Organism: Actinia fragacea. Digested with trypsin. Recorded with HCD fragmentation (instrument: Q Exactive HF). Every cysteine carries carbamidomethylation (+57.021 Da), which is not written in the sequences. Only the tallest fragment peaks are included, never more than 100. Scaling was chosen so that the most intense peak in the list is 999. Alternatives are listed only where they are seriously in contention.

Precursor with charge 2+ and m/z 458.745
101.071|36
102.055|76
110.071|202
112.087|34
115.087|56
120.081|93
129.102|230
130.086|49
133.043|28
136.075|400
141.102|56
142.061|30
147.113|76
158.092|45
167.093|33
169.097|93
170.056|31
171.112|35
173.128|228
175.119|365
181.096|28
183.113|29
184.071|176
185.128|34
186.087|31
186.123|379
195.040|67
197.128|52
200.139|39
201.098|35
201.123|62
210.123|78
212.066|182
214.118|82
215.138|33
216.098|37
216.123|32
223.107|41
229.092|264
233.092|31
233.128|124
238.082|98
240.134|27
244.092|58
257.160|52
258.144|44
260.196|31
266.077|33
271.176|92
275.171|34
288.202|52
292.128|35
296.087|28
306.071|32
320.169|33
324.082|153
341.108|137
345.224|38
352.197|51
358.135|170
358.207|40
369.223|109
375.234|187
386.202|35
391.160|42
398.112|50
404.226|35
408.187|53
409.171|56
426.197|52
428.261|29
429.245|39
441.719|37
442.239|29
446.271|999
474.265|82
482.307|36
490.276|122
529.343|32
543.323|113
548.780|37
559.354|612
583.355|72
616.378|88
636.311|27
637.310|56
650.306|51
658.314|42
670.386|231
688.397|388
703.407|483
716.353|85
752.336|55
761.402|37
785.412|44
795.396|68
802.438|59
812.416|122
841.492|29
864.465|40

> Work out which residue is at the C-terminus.
Arginine, i.e. R.

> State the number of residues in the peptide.
A total of 8 residues.

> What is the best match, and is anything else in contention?
- NNEIASLR	99%

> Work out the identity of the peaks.
y1 175.12 | y2 288.20 | y3 375.23 | y4 446.27 | y5 559.35 | y6 688.40 | y7 802.44 | b2 229.09 | b3 358.14 | y1-NH3 158.09 | y2-NH3 271.18 | y3-NH3 358.21 | y4-H2O 428.26 | y4-NH3 429.25 | y6-H2O 670.39 | y7-NH3 785.41 | b2-NH3 212.07 | b3-NH3 341.11 | a2 201.10 | imm E 102.06 | imm R-NH3 112.09